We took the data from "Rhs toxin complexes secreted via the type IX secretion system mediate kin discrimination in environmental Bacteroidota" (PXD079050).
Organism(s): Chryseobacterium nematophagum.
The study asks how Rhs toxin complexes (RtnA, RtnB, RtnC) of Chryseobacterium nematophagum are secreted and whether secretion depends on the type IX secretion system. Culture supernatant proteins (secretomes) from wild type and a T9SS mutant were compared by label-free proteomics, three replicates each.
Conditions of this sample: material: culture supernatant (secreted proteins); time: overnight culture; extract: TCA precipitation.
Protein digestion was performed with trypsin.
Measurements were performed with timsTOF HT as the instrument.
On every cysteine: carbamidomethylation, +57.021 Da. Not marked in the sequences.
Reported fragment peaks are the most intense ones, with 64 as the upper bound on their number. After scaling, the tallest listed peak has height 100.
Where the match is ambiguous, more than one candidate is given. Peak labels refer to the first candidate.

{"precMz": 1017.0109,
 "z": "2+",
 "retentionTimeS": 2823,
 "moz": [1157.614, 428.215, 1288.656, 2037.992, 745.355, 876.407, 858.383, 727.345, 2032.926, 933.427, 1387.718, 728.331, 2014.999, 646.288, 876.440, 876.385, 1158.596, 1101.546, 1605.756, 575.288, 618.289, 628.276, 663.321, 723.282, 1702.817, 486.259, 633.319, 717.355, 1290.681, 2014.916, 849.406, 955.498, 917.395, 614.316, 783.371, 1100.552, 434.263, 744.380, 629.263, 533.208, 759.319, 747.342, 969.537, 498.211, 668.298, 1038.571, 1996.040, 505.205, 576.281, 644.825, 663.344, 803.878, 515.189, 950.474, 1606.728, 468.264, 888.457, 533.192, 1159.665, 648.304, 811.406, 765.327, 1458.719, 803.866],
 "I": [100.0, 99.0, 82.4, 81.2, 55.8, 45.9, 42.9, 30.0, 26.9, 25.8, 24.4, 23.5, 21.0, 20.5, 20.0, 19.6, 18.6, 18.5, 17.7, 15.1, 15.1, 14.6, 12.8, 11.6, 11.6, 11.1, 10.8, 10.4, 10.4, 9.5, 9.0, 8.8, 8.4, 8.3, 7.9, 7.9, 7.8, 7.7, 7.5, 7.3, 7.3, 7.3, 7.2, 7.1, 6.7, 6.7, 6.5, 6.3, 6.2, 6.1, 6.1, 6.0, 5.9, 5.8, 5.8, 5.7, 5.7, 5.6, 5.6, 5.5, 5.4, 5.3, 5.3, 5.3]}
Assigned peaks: 434.263 = y(4)+, 663.321 = y(6)+, 876.440 = y(8)+, 1157.614 = y(11)+, 1288.656 = y(12)+, 644.825 = y(12)++, 1387.718 = y(13)+, 533.208 = b(5)+, 646.288 = b(6)+, 745.355 = b(7)+, 876.385 = b(8)+, 744.380 = y(7)-H2O+, 486.259 = y(9)-H2O++, 515.189 = b(5)-H2O+, 628.276 = b(6)-H2O+, 629.263 = b(6)-NH3+, 727.345 = b(7)-H2O+, 728.331 = b(7)-NH3+, 858.383 = b(8)-H2O+, 505.205 = a(5)+, 618.289 = a(6)+, 717.355 = a(7)+
Call: MQN[Deamidated]GTLVMPAINVNDSVTK (0.60); else MQ[Deamidated]NGTLVMPAINVNDSVTK (0.30)
Same sequence; the site is what is uncertain.
Precursor neutral mass: 2032.007 Da